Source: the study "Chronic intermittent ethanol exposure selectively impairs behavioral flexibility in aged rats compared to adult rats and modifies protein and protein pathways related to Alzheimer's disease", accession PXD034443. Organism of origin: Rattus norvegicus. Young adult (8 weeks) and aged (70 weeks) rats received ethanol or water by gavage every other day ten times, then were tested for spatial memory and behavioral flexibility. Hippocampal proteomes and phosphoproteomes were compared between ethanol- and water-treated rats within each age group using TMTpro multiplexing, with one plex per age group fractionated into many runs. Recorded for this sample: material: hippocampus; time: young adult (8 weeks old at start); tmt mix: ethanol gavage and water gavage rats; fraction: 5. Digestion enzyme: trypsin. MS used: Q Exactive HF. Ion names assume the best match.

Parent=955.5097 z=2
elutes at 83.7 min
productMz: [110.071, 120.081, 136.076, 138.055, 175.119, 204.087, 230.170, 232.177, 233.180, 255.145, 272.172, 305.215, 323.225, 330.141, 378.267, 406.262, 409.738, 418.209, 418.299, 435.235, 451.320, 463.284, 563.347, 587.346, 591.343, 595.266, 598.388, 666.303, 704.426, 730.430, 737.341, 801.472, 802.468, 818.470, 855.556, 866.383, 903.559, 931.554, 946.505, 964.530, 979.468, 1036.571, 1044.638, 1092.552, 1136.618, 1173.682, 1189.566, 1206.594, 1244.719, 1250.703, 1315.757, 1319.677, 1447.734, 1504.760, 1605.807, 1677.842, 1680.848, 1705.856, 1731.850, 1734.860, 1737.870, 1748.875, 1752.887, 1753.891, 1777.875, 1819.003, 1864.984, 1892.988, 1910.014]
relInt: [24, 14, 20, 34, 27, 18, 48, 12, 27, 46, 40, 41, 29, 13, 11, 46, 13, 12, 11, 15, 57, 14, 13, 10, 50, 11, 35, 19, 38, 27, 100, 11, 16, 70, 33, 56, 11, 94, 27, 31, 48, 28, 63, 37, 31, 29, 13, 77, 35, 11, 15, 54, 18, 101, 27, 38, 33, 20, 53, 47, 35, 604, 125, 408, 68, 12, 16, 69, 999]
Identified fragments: y1 = 175.119, y2 = 272.172, y3 = 435.235, y4 = 595.266, y5 = 666.303, y6 = 737.341, y7 = 866.383, y8 = 979.468, y9 = 1092.552, y10 = 1206.594, y11 = 1319.677, y12 = 1447.734, y13 = 1504.760, b1 = 406.262, b2 = 463.284, b3 = 591.343, b4 = 704.426, b5 = 818.470, b6 = 931.554, b7 = 1044.638, b8 = 1173.682, b9 = 1244.719, b10 = 1315.757, y2-NH3 = 255.145, y3-NH3 = 418.209, y10-NH3 = 1189.566, a1 = 378.267, a3 = 563.347, a6 = 903.559, precursor-H2O++ = 946.505, precursor = 1910.014, Imm-Y = 136.076, intact tag = 305.215
Top candidate: (tmtpro)-TGQLNLIEAAC(cam)YPR (very strong, 99%)
Mods: a TMTpro tag on the N-terminus and carbamidomethylation on C11; Molecular formula: C77[13C]7H137N21[15N]2O25S; Error: -0.2 ppm; Share of listed intensity explained: 52%; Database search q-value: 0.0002; Measured neutral mass: 1909.005 Da; Residues the ladder does not order: none